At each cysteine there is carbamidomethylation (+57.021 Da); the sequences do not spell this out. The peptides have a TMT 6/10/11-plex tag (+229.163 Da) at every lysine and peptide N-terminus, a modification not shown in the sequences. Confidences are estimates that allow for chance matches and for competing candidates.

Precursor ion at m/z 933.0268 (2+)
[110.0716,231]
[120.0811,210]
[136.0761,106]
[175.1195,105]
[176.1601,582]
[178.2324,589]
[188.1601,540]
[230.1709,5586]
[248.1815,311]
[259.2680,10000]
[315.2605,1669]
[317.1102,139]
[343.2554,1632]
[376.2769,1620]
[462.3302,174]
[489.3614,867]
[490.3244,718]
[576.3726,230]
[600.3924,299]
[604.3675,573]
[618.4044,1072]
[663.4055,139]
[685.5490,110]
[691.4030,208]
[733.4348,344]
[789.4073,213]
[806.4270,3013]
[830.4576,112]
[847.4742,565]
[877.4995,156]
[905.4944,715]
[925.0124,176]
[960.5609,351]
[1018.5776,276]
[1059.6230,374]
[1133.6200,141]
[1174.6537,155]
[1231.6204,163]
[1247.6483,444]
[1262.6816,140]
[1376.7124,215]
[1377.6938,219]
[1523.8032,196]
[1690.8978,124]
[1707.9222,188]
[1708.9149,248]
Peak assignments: 120.0811 = imm F; 230.1709 = tag ion; 315.2605 = a1; 317.1102 = int(NSD); 343.2554 = b1; 376.2769 = y1; 462.3302 = a2; 489.3614 = y2; 490.3244 = b2; 576.3726 = a3; 600.3924 = y3-H2O; 604.3675 = b3; 618.4044 = y3; 663.4055 = a4; 691.4030 = b4; 733.4348 = y4; 789.4073 = b5-NH3; 806.4270 = b5; 847.4742 = y5; 877.4995 = a6; 905.4944 = b6; 960.5609 = y6; 1018.5776 = b7; 1059.6230 = y7; 1174.6537 = y8; 1247.6483 = b9
ID: IFNSDVLNDELK
Estimated probability: 99%
Runners-up: none close
PTMs: only the fixed ones; Intensity explained: 60%; Organism: Bacillus subtilis

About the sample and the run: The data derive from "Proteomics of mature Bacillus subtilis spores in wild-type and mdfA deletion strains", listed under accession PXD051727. The specimen is from Bacillus subtilis PY79. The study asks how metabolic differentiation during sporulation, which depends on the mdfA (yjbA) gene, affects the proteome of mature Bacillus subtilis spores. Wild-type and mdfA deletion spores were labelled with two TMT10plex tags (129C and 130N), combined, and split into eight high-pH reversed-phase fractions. Peptides were produced with trypsin as the protease. Mass spectrometer: Orbitrap Fusion.